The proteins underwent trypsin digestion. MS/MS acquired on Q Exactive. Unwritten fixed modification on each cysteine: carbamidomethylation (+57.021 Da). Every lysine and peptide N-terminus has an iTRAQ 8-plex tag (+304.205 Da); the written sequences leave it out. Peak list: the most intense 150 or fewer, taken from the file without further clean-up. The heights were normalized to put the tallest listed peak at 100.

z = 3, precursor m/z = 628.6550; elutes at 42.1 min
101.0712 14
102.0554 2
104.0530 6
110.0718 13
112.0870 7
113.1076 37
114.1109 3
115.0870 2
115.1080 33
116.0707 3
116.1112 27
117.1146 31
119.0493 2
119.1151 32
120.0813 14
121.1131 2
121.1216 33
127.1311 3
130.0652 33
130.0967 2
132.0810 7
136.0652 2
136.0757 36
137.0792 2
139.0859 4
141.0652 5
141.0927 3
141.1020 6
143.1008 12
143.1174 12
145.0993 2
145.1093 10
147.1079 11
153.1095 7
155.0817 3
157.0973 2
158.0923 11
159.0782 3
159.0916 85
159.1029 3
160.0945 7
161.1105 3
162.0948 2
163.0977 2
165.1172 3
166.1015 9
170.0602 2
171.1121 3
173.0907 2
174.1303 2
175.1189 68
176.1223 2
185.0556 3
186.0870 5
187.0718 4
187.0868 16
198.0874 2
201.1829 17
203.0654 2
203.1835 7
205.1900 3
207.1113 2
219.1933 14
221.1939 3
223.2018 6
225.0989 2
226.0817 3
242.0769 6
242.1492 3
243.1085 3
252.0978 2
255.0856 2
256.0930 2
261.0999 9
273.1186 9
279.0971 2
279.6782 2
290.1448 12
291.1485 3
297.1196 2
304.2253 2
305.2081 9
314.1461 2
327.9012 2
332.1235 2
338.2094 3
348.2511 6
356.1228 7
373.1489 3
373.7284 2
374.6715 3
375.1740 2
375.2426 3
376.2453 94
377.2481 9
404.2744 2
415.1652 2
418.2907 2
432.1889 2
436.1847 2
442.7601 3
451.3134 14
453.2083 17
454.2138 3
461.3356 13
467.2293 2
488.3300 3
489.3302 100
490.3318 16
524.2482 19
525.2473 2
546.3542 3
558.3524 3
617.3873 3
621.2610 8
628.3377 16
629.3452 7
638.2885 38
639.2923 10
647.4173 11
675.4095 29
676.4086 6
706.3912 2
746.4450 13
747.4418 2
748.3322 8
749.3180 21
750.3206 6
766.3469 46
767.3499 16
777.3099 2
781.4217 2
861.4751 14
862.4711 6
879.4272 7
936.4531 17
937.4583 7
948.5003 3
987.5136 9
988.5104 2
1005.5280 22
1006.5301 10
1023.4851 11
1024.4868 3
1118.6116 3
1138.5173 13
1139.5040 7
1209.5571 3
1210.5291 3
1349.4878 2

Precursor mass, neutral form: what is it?
M = (m/z − 1.00728) × 3 = 1882.943 Da.

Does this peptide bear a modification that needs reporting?
Nope.

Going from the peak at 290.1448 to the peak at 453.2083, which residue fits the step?
Peak-to-peak difference 163.0635; matches tyrosine (Y), residue mass 163.0633.

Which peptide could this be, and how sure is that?
ALWADSGIQNAYDR - high

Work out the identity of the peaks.
y1 175.1189
y2 290.1448
y3 453.2083
y4 524.2482
y5 638.2885
y6 766.3469
y7 879.4272
y8 936.4531
y9 1023.4851
y10 1138.5173
y11 1209.5571
b1 376.2453
b2 489.3302
b3 675.4095
b4 746.4450
b5 861.4751
b6 948.5003
b7 1005.5280
b8 1118.6116
y1-NH3 158.0923
y2-NH3 273.1186
y3-NH3 436.1847
y5-NH3 621.2610
y6-H2O 748.3322
y6-NH3 749.3180
y6-H2O++ 374.6715
b7-H2O 987.5136
a1 348.2511
a2 461.3356
a3 647.4173
int(GI-CO) 143.1174
int(GI) 171.1121
int(DS-H2O) 185.0556
int(NA) 186.0870
int(AD) 187.0718
int(DS) 203.0654
int(IQ) 242.1492
int(QN) 243.1085
int(YD) 279.0971
int(QNA) 314.1461
int(WAD) 373.1489
immonium Q 101.0712
immonium R-NH3 112.0870
immonium Y 136.0757
immonium W 159.0916
reporter ion 113.1076
reporter ion 114.1109
reporter ion 115.1080
reporter ion 116.1112
reporter ion 117.1146
reporter ion 119.1151
reporter ion 121.1131
reporter ion 121.1216
immonium Y 13C 137.0792
immonium W 13C 160.0945
y1 13C 176.1223
y2 13C 291.1485
y6-H2O++ 13C 375.1740
b1 13C 377.2481
y3 13C 454.2138
b2 13C 490.3318
y4 13C 525.2473
y5 13C 639.2923
b3 13C 676.4086
b4 13C 747.4418
y6-NH3 13C 750.3206
y6 13C 767.3499
b5 13C 862.4711
y8 13C 937.4583
b7-H2O 13C 988.5104
b7 13C 1006.5301
y9 13C 1024.4868

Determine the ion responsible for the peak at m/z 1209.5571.
mz=1209.5571; ion=y11; description=the last 11 residues (ADSGIQNAYDR), charge 1+